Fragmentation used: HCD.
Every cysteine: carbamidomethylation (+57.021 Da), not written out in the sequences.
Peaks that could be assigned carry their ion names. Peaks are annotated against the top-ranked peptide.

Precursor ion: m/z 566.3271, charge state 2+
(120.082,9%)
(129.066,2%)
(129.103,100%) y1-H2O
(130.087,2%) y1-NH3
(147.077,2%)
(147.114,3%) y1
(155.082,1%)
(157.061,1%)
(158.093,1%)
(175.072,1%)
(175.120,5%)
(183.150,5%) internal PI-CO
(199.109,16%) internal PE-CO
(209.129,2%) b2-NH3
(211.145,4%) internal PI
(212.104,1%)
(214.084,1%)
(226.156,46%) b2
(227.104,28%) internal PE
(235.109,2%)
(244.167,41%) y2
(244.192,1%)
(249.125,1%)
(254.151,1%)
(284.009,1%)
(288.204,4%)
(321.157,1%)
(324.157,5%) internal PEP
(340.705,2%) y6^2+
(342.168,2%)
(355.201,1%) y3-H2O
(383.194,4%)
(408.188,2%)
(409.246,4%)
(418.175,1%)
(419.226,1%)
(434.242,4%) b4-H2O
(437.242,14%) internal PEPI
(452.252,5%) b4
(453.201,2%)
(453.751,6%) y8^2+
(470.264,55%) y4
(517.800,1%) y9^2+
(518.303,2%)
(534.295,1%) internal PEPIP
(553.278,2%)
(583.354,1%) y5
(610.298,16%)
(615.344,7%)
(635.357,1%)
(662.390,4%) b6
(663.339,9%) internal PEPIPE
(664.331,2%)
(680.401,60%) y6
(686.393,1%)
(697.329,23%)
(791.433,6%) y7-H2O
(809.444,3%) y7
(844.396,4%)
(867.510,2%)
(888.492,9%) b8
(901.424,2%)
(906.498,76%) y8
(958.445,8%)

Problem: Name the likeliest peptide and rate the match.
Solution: PKPEPIPEPK, 99%

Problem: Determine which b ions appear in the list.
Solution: b2, b4, b6 and b8.

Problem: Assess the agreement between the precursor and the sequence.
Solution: Expected m/z 566.3241; deviation +5.4 ppm.

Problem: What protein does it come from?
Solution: Serine/arginine repetitive matrix protein 1 (SRRM1, Q8IYB3), residues 248 to 257.

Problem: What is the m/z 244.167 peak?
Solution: At m/z 244.167 the ion is y2, which denotes the last 2 residues (PK), charge 1+.